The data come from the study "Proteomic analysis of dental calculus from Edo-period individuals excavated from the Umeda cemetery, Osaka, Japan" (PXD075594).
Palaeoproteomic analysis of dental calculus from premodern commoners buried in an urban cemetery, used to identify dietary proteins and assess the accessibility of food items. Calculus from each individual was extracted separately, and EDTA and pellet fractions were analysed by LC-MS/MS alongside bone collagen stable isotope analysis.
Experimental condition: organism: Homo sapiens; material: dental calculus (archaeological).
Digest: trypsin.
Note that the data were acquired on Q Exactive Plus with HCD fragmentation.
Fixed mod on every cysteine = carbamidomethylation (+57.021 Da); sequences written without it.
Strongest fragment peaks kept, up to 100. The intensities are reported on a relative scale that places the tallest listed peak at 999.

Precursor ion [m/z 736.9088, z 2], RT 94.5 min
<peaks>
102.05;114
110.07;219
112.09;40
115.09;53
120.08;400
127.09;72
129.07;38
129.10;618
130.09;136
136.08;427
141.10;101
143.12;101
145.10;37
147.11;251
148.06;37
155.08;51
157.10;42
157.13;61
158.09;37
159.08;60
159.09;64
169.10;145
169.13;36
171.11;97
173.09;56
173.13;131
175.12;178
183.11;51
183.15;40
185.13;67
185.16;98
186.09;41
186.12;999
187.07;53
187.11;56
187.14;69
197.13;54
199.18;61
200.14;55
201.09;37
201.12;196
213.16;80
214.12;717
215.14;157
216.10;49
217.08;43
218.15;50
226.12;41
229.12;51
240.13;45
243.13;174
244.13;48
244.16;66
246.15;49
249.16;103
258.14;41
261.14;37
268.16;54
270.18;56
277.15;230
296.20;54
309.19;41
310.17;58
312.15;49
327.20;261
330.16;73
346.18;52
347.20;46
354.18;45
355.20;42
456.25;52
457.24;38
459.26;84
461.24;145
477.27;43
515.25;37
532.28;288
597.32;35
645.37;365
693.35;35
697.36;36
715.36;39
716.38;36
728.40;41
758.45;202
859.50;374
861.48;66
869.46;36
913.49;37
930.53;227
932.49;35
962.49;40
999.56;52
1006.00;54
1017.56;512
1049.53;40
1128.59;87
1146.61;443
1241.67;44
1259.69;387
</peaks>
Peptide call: NVLESATLLANTAR (very high, 99%)
Mods: none | Calculated monoisotopic mass: 1471.7995 Da | Bonds covered: 12 of 13 | Observed mass: 1471.803 Da | Residues the ladder does not order: N1-V2
Identified fragments: 102.05 (imm E), 112.09 (imm R-NH3), 145.10 (internal AT-CO), 155.08 (internal AT-H2O), 157.13 (internal LA-CO), 158.09 (y1-NH3+), 159.08 (internal SA), 173.09 (internal AT), 175.12 (y1+), 185.13 (internal LA), 185.16 (internal VL-CO), 186.09 (internal AN), 186.12 (a2+), 187.14 (internal TL-CO), 197.13 (internal TL-H2O), 213.16 (internal VL), 214.12 (b2+), 215.14 (internal TL), 216.10 (internal NT), 217.08 (internal ES), 243.13 (internal LE), 246.15 (y2+), 309.19 (b3-H2O+), 310.17 (b3-NH3+), 312.15 (internal LES-H2O), 327.20 (b3+), 330.16 (internal LES), 347.20 (y3+), 456.25 (b4+), 461.24 (y4+), 515.25 (y5-NH3+), 532.28 (y5+), 645.37 (y6+), 715.36 (b7+), 728.40 (parent-NH3++), 758.45 (y7+), 859.50 (y8+), 930.53 (y9+), 999.56 (y10-H2O+), 1017.56 (y10+), 1128.59 (y11-H2O+), 1146.61 (y11+), 1241.67 (y12-H2O+), 1259.69 (y12+)